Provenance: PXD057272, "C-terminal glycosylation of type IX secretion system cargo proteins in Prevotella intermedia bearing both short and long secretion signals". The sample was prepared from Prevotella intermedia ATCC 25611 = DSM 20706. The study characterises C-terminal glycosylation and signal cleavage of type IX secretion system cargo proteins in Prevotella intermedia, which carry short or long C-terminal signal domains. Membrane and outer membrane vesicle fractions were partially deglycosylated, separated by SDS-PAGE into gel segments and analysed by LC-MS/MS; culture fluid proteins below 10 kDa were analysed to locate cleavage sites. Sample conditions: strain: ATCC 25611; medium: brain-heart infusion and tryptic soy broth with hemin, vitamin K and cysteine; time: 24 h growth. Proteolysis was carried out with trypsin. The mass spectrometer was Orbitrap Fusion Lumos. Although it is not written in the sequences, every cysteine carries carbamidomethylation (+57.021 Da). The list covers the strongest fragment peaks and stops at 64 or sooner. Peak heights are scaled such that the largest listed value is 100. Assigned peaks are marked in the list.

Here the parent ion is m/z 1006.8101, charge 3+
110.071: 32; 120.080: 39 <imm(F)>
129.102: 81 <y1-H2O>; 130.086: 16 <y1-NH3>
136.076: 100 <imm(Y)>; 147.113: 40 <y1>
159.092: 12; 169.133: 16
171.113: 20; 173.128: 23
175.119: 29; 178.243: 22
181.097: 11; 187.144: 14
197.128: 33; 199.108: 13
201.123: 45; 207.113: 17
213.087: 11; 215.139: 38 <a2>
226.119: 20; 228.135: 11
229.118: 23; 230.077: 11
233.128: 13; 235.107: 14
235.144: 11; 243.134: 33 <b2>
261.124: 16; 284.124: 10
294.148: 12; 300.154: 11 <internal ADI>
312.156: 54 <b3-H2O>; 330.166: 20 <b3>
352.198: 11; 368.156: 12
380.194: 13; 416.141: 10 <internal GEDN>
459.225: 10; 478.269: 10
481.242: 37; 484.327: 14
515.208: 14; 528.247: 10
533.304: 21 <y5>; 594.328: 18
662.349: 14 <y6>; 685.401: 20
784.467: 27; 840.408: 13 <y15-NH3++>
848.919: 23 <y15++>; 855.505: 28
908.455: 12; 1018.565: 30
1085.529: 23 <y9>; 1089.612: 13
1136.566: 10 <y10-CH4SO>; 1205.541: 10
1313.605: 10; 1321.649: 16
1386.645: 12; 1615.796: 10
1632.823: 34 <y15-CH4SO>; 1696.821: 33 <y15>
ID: LESLSFMGEDNVPTLNADIM[Oxidation]YESGNKK
Chance of being right: 90%
Lower-ranked matches: nothing close
Mods: oxidation on M20
Chemical formula: C129H204N32O47S2
Calculated monoisotopic mass: 3017.3998 Da
Explained intensity: 44%
Bond coverage: 7 of 26
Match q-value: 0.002
Measured neutral mass: 3017.408 Da
Order not fixed by the main ion series: L1-E2, L4-V12, P13-D18, I19-Y21, S23-K26